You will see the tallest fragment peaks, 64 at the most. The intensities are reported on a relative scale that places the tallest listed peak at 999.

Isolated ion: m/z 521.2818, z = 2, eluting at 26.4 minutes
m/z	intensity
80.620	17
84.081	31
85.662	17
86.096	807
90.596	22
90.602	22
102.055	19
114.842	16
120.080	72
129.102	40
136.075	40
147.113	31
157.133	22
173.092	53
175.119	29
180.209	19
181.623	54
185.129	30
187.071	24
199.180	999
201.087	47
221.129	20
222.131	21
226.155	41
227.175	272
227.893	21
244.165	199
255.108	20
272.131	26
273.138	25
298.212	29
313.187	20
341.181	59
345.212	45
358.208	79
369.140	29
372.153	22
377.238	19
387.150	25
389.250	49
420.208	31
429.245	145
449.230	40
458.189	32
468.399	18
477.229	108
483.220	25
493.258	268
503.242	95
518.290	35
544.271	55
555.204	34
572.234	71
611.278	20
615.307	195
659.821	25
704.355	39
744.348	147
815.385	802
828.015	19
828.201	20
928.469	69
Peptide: LIAEADANPK [99%]
Elemental formula: C45H76N12O16 | Calculated monoisotopic mass: 1040.5502 Da | Precursor mass error: -1.1 ppm | Intensity explained: 74% | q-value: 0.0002 | Neutral mass: 1040.549 Da | Residues the ladder does not order: none
Peak annotations: 84.081 imm. K-NH3, 86.096 imm. L/I, 102.055 imm. E, 129.102 y1-H2O+, 147.113 y1+, 157.133 int. IA-CO, 173.092 int. AE-CO, 185.129 int. IA, 187.071 int. AD, 199.180 a2+, 201.087 int. AE, 226.155 y2-H2O+, 227.175 b2+, 244.165 y2+, 298.212 b3+, 341.181 y3-NH3+, 358.208 y3+, 372.153 int. ADAN, 387.150 int. AEAD, 429.245 y4+, 544.271 y5+, 615.307 y6+, 744.348 y7+, 815.385 y8+, 928.469 y9+

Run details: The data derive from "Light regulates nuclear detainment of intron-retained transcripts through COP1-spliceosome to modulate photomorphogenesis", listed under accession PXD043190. The sample was sourced from Arabidopsis thaliana. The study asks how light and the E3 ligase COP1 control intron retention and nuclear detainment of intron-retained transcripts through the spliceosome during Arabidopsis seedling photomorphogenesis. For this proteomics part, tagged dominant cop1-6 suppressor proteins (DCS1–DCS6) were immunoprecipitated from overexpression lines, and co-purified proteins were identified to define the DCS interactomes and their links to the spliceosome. Proteins were digested with trypsin. Precursors were fragmented using HCD; instrument: Orbitrap Fusion.